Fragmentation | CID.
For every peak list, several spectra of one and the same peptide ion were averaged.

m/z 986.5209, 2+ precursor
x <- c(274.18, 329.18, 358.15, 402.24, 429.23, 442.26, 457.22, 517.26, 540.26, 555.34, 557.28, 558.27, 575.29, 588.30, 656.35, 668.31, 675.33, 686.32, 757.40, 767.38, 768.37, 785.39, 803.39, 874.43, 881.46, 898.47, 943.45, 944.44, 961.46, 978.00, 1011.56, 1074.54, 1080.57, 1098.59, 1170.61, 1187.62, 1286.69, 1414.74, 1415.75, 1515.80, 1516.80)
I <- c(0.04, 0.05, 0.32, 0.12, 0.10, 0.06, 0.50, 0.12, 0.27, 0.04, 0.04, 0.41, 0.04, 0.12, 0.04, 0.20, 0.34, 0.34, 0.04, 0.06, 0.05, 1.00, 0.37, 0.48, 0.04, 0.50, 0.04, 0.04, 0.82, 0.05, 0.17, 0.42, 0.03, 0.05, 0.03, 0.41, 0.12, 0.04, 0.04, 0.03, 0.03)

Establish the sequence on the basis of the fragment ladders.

At charge 2+, a precursor m/z of 986.5209 gives a neutral mass of 1971.027 Da.

Reading the y ions from the C-terminus, with water plus a proton (19.018) as the start:
y2 274.18: +255.16 = a mass that would fit R + V
y(n) 402.24: +128.06 = a mass that would fit Q, or A + G
y(n) 517.26: +115.02 = D
y(n) 588.30: +71.04 = A
y(n) 675.33: +87.03 = S
y(n) 803.39: +128.06 = Q
y(n) 874.43: +71.04 = A
y(n) 961.46: +87.03 = S
y(n) 1074.54: +113.08 = L/I
y(n) 1187.62: +113.08 = L/I
y(n) 1286.69: +99.07 = V
y(n) 1414.74: +128.05 = Q
y(n) 1515.80: +101.06 = T
Last y ion to MH+: 456.23 = an unresolved gap

b ions: N-terminus first, starting mass one proton (1.007):
b(n) 358.15: +357.14 = an unresolved gap
b(n) 457.22: +99.07 = V
b(n) 558.27: +101.05 = T
b(n) 686.32: +128.05 = Q
b(n) 785.39: +99.07 = V
b(n) 898.47: +113.08 = L/I
b(n) 1011.56: +113.09 = L/I
b(n) 1098.59: +87.03 = S

The steps fix {357.14}VTQVLLSAQSAD{128.06}{255.16}, where a mass stands for residues that they leave open. Mass does not tell L from I, so L stands for either.

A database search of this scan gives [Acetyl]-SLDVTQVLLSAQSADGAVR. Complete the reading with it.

[Acetyl]-SLD accounts for the 357.14 gap (calc. 357.154).
GA accounts for the 128.06 gap (calc. 128.059).
VR accounts for the 255.16 gap (calc. 255.170).
Total: 1971.027 Da calculated, 1971.027 Da from the precursor.

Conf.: 0.99
Peak labels: 274.18 = y2+, 402.24 = y4+, 517.26 = y5+, 588.30 = y6+, 675.33 = y7+, 803.39 = y8+, 874.43 = y9+, 961.46 = y10+, 1074.54 = y11+, 1187.62 = y12+, 1286.69 = y13+, 1414.74 = y14+, 1515.80 = y15+, 358.15 = b3+, 457.22 = b4+, 558.27 = b5+, 686.32 = b6+, 785.39 = b7+, 898.47 = b8+, 1011.56 = b9+, 1098.59 = b10+, 943.45 = y10-H2O+, 944.44 = y10-NH3+, 540.26 = b5-H2O+, 668.31 = b6-H2O+, 767.38 = b7-H2O+, 768.37 = b7-NH3+, 1080.57 = b10-H2O+, 429.23 = a4+, 757.40 = a7+, 978.00 = parent-NH3++, 329.18 = internal VTQ, 442.26 = internal TQVL, 1415.75 = y14+ iso1, 1516.80 = y15+ iso1